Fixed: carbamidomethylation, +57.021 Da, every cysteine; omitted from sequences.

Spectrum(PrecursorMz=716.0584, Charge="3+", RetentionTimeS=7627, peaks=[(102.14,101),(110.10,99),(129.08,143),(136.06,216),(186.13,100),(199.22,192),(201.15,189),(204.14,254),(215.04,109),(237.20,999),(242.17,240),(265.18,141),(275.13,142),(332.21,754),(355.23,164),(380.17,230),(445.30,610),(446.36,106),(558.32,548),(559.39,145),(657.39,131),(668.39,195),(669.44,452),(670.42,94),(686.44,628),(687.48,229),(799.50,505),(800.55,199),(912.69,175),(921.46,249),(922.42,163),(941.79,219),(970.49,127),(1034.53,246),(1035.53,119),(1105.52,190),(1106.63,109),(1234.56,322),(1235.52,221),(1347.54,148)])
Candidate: TYDIYHGALAELIQLLGAGK - 99%
Molecular formula: C99H156N24O29
Monoisotopic mass: 2145.1470 Da
Error: +3.0 ppm
Share of listed intensity explained: 88%
Fragment annotation:
| m/z | ion |
|---|---|
| 204.14 | y2 |
| 275.13 | y3 |
| 332.21 | y4 |
| 445.30 | y5 |
| 558.32 | y6 |
| 686.44 | y7 |
| 799.50 | y8 |
| 912.69 | y9 |
| 941.79 | y18++ |
| 265.18 | b2 |
| 380.17 | b3 |
| 921.46 | b8 |
| 1034.53 | b9 |
| 1105.52 | b10 |
| 1234.56 | b11 |
| 1347.54 | b12 |
| 129.08 | y1-H2O |
| 186.13 | y2-H2O |
| 669.44 | y7-NH3 |
| 237.20 | a2 |
| 668.39 | y7-H2O or y14-H2O++ |
| 110.10 | imm H |
| 136.06 | imm Y |
| 446.36 | y5 iso1 |
| 559.39 | y6 iso1 |
| 670.42 | y7-NH3 iso1 |
| 687.48 | y7 iso1 |
| 800.55 | y8 iso1 |
| 922.42 | b8 iso1 |
| 1035.53 | b9 iso1 |
| 1106.63 | b10 iso1 |
| 1235.52 | b11 iso1 |

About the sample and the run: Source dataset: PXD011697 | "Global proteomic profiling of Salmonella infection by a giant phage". Organism(s): Salmonella phage SPN3US. Sample conditions: material: cells; medium: M9CA medium with glucose. Enzymatic digestion was performed using trypsin. Recorded on Orbitrap Fusion Lumos. MS2 resolution: low (0.5 m/z tolerance).